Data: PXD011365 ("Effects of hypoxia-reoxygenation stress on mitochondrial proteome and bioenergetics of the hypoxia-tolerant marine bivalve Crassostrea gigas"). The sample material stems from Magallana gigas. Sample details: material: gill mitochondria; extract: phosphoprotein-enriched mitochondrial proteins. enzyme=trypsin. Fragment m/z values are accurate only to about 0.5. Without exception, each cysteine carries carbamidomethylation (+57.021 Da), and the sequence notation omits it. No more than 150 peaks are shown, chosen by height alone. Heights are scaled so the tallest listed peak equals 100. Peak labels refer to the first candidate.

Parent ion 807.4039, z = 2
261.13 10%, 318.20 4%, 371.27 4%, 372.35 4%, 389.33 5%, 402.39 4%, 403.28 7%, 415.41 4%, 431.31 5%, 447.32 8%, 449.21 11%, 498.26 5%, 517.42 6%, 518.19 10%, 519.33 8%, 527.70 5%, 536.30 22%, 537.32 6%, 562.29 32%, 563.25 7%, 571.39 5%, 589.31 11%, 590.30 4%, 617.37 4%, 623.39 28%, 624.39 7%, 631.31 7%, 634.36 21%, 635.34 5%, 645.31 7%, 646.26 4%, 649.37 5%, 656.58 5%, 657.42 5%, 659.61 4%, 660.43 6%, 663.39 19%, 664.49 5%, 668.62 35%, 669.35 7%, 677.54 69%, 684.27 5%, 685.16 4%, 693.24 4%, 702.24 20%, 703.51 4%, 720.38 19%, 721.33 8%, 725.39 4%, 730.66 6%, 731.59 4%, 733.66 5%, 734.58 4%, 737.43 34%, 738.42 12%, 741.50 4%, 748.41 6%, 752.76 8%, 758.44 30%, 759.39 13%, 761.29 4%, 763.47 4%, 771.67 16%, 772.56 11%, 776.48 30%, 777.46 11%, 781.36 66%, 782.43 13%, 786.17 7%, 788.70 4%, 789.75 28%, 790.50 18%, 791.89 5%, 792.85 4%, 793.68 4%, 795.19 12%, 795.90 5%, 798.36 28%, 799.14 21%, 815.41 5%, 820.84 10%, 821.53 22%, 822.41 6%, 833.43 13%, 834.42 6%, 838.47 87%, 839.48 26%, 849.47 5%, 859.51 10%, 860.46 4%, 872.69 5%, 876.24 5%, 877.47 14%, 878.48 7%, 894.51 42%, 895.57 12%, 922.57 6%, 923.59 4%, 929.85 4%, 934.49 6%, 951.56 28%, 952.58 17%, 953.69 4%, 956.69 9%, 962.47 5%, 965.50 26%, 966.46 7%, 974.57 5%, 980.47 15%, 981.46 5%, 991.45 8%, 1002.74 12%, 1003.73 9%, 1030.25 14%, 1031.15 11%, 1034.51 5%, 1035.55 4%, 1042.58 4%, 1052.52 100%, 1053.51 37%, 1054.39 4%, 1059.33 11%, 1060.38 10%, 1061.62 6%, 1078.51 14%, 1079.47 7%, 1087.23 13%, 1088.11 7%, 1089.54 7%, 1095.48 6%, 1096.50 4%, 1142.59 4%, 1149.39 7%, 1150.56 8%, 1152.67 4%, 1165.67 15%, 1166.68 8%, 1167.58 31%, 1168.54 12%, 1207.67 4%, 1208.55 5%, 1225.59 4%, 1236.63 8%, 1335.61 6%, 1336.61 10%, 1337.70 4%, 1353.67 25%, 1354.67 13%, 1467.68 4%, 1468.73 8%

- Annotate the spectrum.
  y2 or b2 = 261.13; y3-H2O = 371.27; y3 = 389.33; b3 = 447.32; y4 = 536.30; y4 13C = 537.32; b4 = 562.29; b4 13C = 563.25; y5 = 623.39; y5 13C = 624.39; b5-H2O = 645.31; b5-H2O 13C = 646.26; b5 = 663.39; b5 13C = 664.49; y11²⁺ = 677.54; y6-NH3 = 720.38; y6-NH3 13C = 721.33; y6 = 737.43; y6 13C = 738.42; a6 = 748.41; b6-H2O = 758.44; b6-H2O 13C = 759.39; b6 = 776.48; b6 13C = 777.46; precursor-H2O²⁺ = 798.36; y7 = 838.47; y7 13C = 839.48; a7 = 849.47; b7-H2O = 859.51; b7-H2O 13C = 860.46; b7 = 877.47; b7 13C = 878.48; y8-NH3 = 934.49; y8 = 951.56; y8 13C = 952.58; b8-NH3 = 974.57; b8 = 991.45; y9-H2O = 1034.51; y9 = 1052.52; y9 13C = 1053.51; b9 = 1078.51; b9 13C = 1079.47; y10-NH3 = 1150.56; y10 = 1167.58; y10 13C = 1168.54; b10-H2O = 1207.67; b10-NH3 = 1208.55; b10 = 1225.59; b11-NH3 or y11-NH3 = 1336.61; y11 or b11 = 1353.67; b12 = 1467.68

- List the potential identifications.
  {"FLWDTITNSFQNK": "99%"}

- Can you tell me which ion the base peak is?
  m/z 1052.52 is labelled y9, which refers to the last 9 residues (TITNSFQNK), charge 1+.

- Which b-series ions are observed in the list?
  b3, b4, b5, b6, b7, b8, b9, b10 and b12.

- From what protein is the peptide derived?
  ATP-binding cassette sub-family A member 5 (CGI_10018629, K1S066), residues 1446 to 1458; number of other genes with the same peptide: 1.